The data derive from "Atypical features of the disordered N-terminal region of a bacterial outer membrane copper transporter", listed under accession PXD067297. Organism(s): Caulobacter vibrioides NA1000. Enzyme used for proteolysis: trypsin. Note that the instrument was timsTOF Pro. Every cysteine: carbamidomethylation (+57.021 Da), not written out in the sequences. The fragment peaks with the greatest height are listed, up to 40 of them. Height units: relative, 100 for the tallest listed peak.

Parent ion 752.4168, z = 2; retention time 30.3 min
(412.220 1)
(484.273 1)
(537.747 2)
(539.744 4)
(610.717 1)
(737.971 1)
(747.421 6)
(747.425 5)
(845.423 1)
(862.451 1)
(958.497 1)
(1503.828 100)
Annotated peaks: y6 = 747.43; y7 = 862.45; y7-NH3 = 845.42; y8-NH3 = 958.50; b5-H2O = 412.22; precursor = 1503.83
Top hit: SSVGVVIDGVYRPR
Estimated confidence: toss-up, 60%